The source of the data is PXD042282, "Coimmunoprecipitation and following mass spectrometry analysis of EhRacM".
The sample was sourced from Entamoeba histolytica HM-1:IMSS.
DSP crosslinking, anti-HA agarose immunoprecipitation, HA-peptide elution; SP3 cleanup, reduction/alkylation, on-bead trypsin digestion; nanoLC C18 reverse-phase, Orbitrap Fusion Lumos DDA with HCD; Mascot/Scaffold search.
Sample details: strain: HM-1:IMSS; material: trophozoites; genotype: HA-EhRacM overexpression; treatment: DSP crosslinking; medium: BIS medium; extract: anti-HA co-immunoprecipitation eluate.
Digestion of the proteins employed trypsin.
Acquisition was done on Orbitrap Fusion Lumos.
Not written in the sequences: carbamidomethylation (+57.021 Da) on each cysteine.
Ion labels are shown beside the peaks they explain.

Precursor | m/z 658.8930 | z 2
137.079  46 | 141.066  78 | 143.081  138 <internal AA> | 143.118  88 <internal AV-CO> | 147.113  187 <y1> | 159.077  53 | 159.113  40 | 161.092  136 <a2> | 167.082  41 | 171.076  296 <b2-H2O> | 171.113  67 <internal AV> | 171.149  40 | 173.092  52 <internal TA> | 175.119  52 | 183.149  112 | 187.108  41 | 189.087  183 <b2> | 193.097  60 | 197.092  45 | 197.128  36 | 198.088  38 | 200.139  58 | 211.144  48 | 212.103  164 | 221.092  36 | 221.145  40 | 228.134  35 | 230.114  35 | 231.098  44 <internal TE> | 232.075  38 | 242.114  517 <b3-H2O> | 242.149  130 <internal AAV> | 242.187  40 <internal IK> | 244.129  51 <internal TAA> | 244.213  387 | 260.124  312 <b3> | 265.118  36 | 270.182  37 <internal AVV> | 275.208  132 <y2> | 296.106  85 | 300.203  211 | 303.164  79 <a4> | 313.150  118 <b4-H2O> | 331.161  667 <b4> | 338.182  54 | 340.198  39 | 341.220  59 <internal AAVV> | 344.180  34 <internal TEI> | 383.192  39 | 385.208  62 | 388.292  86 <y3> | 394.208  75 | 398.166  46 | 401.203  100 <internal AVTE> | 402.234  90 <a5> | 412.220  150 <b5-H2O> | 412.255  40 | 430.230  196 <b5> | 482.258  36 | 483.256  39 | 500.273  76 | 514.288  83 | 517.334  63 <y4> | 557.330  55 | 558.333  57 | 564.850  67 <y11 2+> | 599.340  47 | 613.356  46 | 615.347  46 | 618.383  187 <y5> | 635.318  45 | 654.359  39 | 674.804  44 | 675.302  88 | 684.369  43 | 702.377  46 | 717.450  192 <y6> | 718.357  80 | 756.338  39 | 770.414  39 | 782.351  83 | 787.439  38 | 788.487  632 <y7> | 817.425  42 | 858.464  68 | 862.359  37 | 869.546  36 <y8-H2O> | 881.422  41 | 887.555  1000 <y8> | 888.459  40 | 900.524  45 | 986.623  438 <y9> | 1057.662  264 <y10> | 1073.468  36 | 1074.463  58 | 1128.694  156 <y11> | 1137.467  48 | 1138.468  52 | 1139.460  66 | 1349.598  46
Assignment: STAAVVAVTEIKK (almost certain, 99%)
Elemental formula: C58H105N15O19
Error: +0.3 ppm
Explained intensity: 65%
Bonds covered: 11 of 12